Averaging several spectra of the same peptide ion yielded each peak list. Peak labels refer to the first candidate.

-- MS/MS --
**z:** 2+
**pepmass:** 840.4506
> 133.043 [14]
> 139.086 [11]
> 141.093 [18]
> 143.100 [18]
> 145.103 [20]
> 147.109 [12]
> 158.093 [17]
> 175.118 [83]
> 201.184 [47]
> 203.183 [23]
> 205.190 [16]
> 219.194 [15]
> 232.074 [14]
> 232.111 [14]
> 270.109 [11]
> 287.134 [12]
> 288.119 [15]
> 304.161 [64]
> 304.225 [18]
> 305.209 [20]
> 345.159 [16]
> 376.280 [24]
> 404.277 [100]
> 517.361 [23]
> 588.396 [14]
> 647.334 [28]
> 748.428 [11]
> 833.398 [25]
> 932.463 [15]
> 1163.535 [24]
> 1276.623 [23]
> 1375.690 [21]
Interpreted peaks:
133.043,immonium C(cam)
158.093,y1-17
175.118,y1
232.074,internal-AC(+57.02)
270.109,internal-GET-18
287.134,y2-17
288.119,internal-GET
304.161,y2
305.209,cleaved tag
345.159,internal-IAC(+57.02)
376.280,a1
404.277,b1
517.361,b2
588.396,b3
647.334,y5
748.428,b4
833.398,y7
932.463,y8
1163.535,y10
1276.623,y11
First choice: (+304.21)-VIAC(+57.02)VGETLEER (confidence 99%)
PTMs: an iTRAQ 8-plex tag on the N-terminus and carbamidomethylation on C4
Molecular formula: C64[13C]7H122N19[15N]O24S
Backbone bonds with an ion: 8 of 11
Order not shown by the fragments: G6-E7, T8-E10

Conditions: Origin (species): Arabidopsis thaliana. For these spectra the fragmentation method was HCD.